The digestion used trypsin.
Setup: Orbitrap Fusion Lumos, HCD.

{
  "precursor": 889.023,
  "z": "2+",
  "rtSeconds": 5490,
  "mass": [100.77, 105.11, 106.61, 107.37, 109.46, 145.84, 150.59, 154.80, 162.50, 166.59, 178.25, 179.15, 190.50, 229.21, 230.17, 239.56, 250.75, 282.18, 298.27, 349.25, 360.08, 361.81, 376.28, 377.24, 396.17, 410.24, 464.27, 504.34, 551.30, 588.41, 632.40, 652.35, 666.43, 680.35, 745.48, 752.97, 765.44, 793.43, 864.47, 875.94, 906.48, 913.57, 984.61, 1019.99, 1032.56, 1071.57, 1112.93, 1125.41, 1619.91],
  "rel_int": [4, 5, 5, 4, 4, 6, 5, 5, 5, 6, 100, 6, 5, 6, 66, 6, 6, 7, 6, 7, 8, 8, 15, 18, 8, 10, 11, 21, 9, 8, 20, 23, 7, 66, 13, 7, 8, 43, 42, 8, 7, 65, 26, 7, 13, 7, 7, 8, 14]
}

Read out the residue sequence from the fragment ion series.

The neutral mass calculated from the precursor m/z 889.023 and charge 2+ is 1776.031 Da.

y fragments, read from the C-terminus, starting with one water and one proton (19.018):
y1 376.28: +357.26 = K(+229.16)
y2 504.34: +128.06 = Q
y3 632.40: +128.06 = Q
y4 745.48: +113.08 = L/I
y6 913.57: +168.09 = possibly A + P
y7 984.61: +71.04 = A
Last y ion to whole peptide (MH+): 792.43 = unidentified residues

b-ion ladder, read starting at the N-terminus, from a single proton (1.007):
b1 377.24: +376.23 = F with the terminal +229.16
b2 464.27: +87.03 = S
b3 551.30: +87.03 = S
b4 680.35: +129.05 = E
b5 793.43: +113.08 = L/I
b6 864.47: +71.04 = A
b8 1032.56: +168.09 = possibly A + P

Sequence with mass gaps: (tmt)-FSSELA<gap 168.09>LQQK(tmt). Read L as L or I.

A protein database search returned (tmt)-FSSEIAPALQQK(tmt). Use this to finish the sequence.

168.09 Da is PA, whose residues add up to 168.090.
Total: 1776.019 Da calculated, 1776.031 Da from the precursor.

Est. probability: 99%
Interpreted peaks: 230.17: intact tag; 282.18: int IAP; 349.25: a1; 376.28: y1; 377.24: b1; 410.24: int PALQ; 464.27: b2; 504.34: y2; 551.30: b3; 632.40: y3; 652.35: a4; 680.35: b4; 745.48: y4; 765.44: a5; 793.43: b5; 864.47: b6; 913.57: y6; 984.61: y7; 1032.56: b8